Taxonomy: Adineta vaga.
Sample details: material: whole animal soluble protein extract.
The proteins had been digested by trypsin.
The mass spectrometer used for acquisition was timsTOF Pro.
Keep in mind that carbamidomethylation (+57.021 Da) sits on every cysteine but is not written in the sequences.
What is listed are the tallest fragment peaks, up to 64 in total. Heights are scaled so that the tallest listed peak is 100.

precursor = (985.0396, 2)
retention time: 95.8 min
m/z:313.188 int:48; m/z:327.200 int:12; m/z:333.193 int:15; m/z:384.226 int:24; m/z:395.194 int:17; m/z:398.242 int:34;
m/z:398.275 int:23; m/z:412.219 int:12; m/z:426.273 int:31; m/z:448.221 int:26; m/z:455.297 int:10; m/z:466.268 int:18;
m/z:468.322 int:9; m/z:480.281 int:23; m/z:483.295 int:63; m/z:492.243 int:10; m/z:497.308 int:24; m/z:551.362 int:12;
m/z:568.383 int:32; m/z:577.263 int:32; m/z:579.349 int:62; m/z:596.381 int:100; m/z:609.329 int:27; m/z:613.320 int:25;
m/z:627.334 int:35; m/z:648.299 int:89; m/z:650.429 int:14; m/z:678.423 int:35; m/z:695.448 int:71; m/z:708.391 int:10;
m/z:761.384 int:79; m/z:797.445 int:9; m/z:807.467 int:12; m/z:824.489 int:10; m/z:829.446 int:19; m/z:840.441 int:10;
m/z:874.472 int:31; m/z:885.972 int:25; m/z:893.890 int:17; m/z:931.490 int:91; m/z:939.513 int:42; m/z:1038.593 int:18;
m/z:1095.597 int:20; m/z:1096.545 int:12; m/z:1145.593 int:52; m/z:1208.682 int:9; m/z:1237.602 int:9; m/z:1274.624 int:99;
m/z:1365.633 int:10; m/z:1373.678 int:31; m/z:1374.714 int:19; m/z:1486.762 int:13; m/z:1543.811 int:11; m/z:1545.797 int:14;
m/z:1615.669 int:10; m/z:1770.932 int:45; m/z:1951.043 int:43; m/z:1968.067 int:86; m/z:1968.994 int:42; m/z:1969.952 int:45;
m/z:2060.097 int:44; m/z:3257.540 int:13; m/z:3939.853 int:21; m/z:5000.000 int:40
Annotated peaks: {"y2 +WK": 333.193, "y3 +D": 448.221, "y4 +E": 577.263, "y5 +A": 648.299, "y6 +L": 761.384, "y7 +I": 874.472, "y8 +G": 931.490, "y10 +DV": 1145.593, "y11 +E": 1274.624, "y12 +V": 1373.678, "y13 +L": 1486.762, "y14 +G": 1543.811, "y16 +NL": 1770.932, "y16^2": 885.972, "b3 +VVN": 313.188, "b4 +L": 426.273, "b5 +G": 483.295, "b6 +L": 596.381, "b7 +V": 695.448, "b8 +E": 824.489, "b9 +D": 939.513, "b10 +V": 1038.593, "b11 +G": 1095.597, "b12 +I": 1208.682, "b5-NH3": 466.268, "b6-NH3": 579.349, "b7-NH3": 678.423, "b8-NH3": 807.467, "a4": 398.275, "a5": 455.297, "a6": 568.383, "int(VNLG)": 384.226, "int(NLGL)": 398.242}
Top hit: VVNLGLVEDVGILAEDWK (confident)
Molecular formula: C90H145N21O28
Calculated monoisotopic mass: 1968.0568 Da
Error: +4.0 ppm
Share of listed intensity explained: 65%
Precursor neutral mass: 1968.065 Da